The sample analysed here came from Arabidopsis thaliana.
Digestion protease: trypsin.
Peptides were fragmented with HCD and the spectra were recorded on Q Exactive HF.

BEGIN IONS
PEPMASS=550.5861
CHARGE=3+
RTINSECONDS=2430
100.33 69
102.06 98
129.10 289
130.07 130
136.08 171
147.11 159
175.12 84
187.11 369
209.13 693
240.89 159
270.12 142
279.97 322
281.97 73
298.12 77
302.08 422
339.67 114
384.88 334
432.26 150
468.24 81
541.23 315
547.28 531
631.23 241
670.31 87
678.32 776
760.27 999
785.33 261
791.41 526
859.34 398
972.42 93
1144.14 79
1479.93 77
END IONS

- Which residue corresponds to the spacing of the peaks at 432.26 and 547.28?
  A gap of 115.02 fits aspartate (D), residue mass 115.03.

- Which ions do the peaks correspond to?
  102.06 (imm E); 175.12 (y1); 339.67 (y5++); 432.26 (y3); 547.28 (y4); 631.23 (b5); 678.32 (y5); 760.27 (b6); 791.41 (y6); 859.34 (b7); 972.42 (b8)

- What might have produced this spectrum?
  RDDEDEVLMDKER (99%)

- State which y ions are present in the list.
  y1, y3, y4, y5 and y6.

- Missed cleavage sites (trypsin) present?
  The peptide has 2, after R1 and K11.

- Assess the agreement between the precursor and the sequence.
  Compared with the calculated m/z (550.5860), the error amounts to +0.1 ppm.

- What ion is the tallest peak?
  The peak at m/z 760.27 is b6: the first 6 residues (RDDEDE), charge 1+.